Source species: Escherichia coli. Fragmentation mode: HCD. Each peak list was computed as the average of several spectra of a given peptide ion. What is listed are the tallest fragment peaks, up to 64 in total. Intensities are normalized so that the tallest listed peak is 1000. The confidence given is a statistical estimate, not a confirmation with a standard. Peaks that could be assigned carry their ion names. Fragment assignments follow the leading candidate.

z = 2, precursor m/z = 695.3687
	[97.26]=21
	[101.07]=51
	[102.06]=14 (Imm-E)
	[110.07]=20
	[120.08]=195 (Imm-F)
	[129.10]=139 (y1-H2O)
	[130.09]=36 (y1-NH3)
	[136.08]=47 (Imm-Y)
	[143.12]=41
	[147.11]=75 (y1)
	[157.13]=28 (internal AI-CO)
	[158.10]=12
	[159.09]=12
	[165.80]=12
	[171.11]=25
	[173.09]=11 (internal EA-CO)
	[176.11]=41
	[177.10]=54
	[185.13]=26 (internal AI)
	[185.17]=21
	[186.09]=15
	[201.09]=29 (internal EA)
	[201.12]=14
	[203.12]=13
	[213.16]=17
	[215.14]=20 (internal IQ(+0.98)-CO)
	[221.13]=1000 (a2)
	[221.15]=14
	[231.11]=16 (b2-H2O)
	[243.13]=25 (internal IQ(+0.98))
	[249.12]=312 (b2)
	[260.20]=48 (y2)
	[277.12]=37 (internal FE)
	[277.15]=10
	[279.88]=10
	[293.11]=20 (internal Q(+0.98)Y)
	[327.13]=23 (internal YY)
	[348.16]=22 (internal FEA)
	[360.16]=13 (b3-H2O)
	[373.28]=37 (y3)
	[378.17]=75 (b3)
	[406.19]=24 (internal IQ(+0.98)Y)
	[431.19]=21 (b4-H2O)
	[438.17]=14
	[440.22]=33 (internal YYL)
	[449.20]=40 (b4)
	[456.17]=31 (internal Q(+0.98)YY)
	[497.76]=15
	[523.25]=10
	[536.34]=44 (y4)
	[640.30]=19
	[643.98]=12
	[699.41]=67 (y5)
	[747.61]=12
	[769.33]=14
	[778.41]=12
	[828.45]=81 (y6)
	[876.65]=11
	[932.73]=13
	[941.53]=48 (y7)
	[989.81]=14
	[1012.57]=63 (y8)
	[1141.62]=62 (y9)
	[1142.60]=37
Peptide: TFEAIQ(+0.98)YYLLK
Reliability: 99%
Mods: deamidation on Q6 | Residues the ladder does not order: T1-F2